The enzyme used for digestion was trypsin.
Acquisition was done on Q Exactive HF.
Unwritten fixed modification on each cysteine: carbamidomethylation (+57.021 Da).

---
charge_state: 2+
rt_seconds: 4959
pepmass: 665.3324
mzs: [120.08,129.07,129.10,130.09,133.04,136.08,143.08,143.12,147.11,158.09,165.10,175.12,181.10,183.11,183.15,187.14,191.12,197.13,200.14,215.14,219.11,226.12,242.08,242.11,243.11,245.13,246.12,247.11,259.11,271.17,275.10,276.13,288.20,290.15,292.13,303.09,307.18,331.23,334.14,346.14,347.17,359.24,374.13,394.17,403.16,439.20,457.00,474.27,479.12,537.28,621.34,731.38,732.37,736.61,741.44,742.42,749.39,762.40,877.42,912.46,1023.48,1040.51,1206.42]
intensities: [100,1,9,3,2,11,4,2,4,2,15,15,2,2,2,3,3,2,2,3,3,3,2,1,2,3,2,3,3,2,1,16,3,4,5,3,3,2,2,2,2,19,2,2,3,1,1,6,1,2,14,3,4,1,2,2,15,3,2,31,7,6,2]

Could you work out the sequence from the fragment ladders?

Precursor m/z 665.3324 at 2+ works out to 1328.650 Da neutral mass.

y ladder as read from the C-terminus, with water plus a proton (19.018) as the base:
y1 175.12: +156.10 = R
y2 288.20: +113.08 = L/I
y3 359.24: +71.04 = A
y4 474.27: +115.03 = D
y5 621.34: +147.07 = F
y6 749.39: +128.05 = Q
y7 912.46: +163.07 = Y
y8 1040.51: +128.05 = Q
Step from the last y ion to MH+: 289.15 = residues left unassigned

b series, read from the N-terminus, starting from a proton (1.007):
b2 143.08: +142.07 = maybe A + A
b3 290.15: +147.07 = F

These singly charged ions give only part of the sequence: [142.07]FQYQFDALR. Read L as L or I.

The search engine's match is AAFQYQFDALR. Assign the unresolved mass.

AA accounts for the 142.07 gap (calc. 142.074).
Peptide mass: 1328.651 Da (calculated).

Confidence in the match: 99%
Peak labels: 120.08 is imm. F, 912.46 is y_7, 359.24 is y_3, 276.13 is internal-FQ, 175.12 is y_1, 749.39 is y_6, 621.34 is y_5, 136.08 is imm. Y, 1023.48 is y_8-NH3, 1040.51 is y_8, 474.27 is y_4, 292.13 is internal-QY, 290.15 is b_3, 143.08 is b_2, 732.37 is y_6-NH3, 731.38 is y_6-H2O, 191.12 is internal-AF-CO, 288.20 is y_2, 219.11 is internal-AF, 334.14 is internal-FDA, 158.09 is y_1-NH3, 271.17 is y_2-NH3, 347.17 is internal-AFQ, 439.20 is internal-FQY